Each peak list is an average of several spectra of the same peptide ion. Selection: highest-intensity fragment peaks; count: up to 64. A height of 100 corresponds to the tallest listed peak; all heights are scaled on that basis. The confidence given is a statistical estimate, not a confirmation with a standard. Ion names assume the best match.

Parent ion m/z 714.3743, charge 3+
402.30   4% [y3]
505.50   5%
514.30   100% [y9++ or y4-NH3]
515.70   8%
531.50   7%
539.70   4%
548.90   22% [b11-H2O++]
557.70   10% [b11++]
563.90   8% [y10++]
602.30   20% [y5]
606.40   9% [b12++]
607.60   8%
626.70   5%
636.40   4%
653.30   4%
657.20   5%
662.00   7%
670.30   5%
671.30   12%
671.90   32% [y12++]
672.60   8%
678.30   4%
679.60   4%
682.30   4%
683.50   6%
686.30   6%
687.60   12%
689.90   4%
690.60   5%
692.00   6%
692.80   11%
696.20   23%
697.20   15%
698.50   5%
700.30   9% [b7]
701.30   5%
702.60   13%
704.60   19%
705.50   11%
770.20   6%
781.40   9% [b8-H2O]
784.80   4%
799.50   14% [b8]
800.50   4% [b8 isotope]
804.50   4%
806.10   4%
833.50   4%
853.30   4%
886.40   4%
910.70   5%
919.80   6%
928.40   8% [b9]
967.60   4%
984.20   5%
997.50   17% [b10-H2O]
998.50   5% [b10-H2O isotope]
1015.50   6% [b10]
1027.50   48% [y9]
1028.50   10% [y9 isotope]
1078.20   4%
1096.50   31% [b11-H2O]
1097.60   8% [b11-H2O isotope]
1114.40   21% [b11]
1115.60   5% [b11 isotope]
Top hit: LGTVSELVESVPNDVAEVQR, 0.99
Mods: none; Formula: C91H153N25O34; Intensity explained: 58%; From protein: Nucleoporin nup45 (nup45, Q09793); Protein positions: 267-286; Species: Schizosaccharomyces pombe; Residues the ladder does not order: L1-L7, N13-V15, A16-E17, V18-R20

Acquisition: Sample species: Schizosaccharomyces pombe. How were the ions fragmented? By CID. MS2 resolution: low (0.5 m/z tolerance).